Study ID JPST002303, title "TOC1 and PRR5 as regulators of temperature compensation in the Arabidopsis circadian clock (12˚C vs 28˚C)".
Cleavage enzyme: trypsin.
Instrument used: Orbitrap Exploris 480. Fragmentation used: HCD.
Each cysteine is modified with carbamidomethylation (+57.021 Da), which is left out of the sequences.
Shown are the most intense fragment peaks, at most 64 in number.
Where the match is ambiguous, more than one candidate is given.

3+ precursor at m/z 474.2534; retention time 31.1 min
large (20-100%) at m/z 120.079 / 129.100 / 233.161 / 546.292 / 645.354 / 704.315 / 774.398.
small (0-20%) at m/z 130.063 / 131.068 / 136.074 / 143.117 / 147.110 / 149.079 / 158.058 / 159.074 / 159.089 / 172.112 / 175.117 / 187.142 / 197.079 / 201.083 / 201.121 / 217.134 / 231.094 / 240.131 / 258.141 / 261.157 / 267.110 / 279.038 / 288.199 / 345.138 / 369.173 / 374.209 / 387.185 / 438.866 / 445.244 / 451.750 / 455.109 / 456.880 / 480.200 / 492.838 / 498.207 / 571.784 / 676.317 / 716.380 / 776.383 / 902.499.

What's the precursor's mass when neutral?
1419.738 Da = 3 × (m/z − 1.00728).

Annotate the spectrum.
175.117 y1, 374.209 y3, 445.244 y4, 546.292 y5, 645.354 y6, 774.398 y7, 902.499 y8, 451.750 y8++, 261.157 b2, 776.383 b6, 571.784 y10-H2O++, 233.161 a2, 201.121 internal VT, 240.131 internal EK-H2O, 258.141 internal EK, 369.173 internal EEK-H2O, 387.185 internal EEK, 120.079 immonium F

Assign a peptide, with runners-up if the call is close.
{"FLEEKEVTAQAR": "99%"}

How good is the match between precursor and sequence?
We calculate m/z 474.2525, so the error is +1.8 ppm.